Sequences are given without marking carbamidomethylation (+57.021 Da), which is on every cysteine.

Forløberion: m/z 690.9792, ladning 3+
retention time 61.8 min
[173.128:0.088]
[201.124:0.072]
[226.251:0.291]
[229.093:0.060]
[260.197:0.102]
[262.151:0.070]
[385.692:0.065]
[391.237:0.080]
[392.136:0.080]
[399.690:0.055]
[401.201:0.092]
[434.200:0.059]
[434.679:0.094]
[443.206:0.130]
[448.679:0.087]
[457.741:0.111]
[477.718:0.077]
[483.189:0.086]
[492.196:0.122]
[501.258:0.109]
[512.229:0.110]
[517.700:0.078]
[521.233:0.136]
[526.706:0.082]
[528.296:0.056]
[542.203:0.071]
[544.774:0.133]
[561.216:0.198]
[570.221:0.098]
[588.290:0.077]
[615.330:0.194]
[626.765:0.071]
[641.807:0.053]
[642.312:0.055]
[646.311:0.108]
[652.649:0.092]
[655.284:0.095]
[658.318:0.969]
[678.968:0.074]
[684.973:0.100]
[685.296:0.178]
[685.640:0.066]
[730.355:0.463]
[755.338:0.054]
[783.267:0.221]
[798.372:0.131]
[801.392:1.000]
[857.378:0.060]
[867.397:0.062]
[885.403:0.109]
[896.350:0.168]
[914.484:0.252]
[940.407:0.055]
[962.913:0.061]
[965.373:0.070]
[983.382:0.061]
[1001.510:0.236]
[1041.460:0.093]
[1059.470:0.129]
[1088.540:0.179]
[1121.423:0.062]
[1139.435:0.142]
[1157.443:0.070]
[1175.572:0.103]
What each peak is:
- 260.197: y2
- 391.237: y3
- 528.296: y4
- 615.330: y5
- 730.355: y6
- 801.392: y7
- 401.201: y7(2+)
- 914.484: y8
- 457.741: y8(2+)
- 1001.510: y9
- 501.258: y9(2+)
- 1088.540: y10
- 544.774: y10(2+)
- 1175.572: y11
- 588.290: y11(2+)
- 783.267: b6
- 392.136: b6(2+)
- 896.350: b7
- 448.679: b7(2+)
- 983.382: b8
- 492.196: b8(2+)
- 1157.443: b10
- 962.913: b17(2+)
- 798.372: b7-H3PO4
- 399.690: b7-H3PO4(2+)
- 885.403: b8-H3PO4
- 965.373: b8-H2O
- 443.206: b8-H3PO4(2+)
- 483.189: b8-H2O(2+)
- 526.706: b9-H2O(2+)
- 1059.470: b10-H3PO4
- 1139.435: b10-H2O
- 570.221: b10-H2O(2+)
- 626.765: b11-H2O(2+)
- 857.378: b16-H3PO4(2+)
- 658.318: parent-H3PO4(3+)
- 684.973: parent-H2O(3+)
- 685.296: parent-NH3(3+)
- 173.128: internal LS-CO
- 201.124: internal LS
Leading candidate: S[Phospho]QSREDLSSSLADSHMLK (prob. 0.80); SQS[Phospho]REDLSSSLADSHMLK (prob. 0.20)
The site of the modification is ambiguous.
Measured neutral mass: 2069.916 Da

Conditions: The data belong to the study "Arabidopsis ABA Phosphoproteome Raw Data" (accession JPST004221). Species sampled: Arabidopsis thaliana. Sample details: strain: Col-0; genotype: wild type; material: root; treatment: abscisic acid (ABA); dose: 50 µM; time: 0 min; extract: phosphopeptide enrichment (HAMMOC). The digesting enzyme was trypsin. Instrument: Q Exactive, HCD.